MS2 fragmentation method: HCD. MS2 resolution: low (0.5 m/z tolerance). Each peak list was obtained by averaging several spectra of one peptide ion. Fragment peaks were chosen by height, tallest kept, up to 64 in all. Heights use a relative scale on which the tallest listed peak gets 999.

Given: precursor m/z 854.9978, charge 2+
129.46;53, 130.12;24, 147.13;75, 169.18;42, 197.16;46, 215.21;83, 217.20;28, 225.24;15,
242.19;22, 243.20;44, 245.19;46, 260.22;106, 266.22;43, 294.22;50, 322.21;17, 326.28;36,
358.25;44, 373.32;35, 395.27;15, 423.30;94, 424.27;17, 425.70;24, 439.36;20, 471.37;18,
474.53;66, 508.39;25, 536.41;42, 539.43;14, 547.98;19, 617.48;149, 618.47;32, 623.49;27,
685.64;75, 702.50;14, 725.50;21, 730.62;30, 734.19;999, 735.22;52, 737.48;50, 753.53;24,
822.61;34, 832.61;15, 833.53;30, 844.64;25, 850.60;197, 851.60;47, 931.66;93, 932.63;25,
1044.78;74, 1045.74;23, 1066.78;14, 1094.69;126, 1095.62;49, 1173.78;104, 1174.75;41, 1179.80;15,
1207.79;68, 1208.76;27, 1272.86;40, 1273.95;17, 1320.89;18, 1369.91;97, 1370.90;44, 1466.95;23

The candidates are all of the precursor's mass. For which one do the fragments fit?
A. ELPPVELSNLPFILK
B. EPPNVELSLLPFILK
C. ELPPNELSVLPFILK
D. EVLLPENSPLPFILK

A, i.e. ELPPVELSNLPFILK.

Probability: 0.99
Explained peaks: y1-NH3 at 130.12, y1 at 147.13, a2 at 215.21, b2-H2O at 225.24, y2-H2O at 242.19, y2 at 260.22, b3-H2O at 322.21, y3 at 373.32, a5 at 508.39, b5 at 536.41, y5 at 617.48, y5 M+1 at 618.47, y12++ at 685.64, y6 at 730.62, y13++ at 734.19, y7 at 844.64, y8 at 931.66, y8 M+1 at 932.63, y9 at 1044.78, y9 M+1 at 1045.74, y10 at 1173.78, y10 M+1 at 1174.75, y11 at 1272.86, y11 M+1 at 1273.95, y12 at 1369.91, y12 M+1 at 1370.90, y13 at 1466.95